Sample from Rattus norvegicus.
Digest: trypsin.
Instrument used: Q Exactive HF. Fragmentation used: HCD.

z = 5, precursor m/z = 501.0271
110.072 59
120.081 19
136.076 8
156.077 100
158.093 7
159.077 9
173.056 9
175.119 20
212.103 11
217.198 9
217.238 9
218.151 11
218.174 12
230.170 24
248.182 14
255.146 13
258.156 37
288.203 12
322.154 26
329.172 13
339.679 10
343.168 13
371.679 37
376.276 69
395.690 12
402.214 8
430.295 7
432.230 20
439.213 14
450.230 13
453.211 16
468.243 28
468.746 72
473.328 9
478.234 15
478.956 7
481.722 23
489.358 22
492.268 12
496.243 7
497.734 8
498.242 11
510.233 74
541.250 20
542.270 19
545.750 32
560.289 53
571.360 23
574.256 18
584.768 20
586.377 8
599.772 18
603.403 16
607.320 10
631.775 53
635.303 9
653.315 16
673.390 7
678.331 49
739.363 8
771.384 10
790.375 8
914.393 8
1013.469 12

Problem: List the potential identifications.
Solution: (+229.16)-GM(+15.99)GGHGYGGAGDASSGFHGGHFVH [secure, 98%]

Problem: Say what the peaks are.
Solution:
y(1)+ 156.08
y(2)+ 255.15
y(3)+ 402.21
y(6)+ 653.32
y(7)+ 790.38
y(7)++ 395.69
y(9)++ 497.73
y(10)++ 541.25
y(11)++ 584.77
b(5)++ 343.17
b(6)++ 371.68
b(7)++ 453.21
b(8)++ 481.72
b(9)++ 510.23
b(10)++ 545.75
b(11)++ 574.26
b(12)++ 631.78
AS internal 159.08
GD internal 173.06
imm. H 110.07
imm. F 120.08
imm. Y 136.08
cleaved tag 230.17

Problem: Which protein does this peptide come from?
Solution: Heterogeneous nuclear ribonucleoprotein H3 (Hnrnph3, D4ABK7), residues 175 to 198 (not unique: other genes encoding it, 1).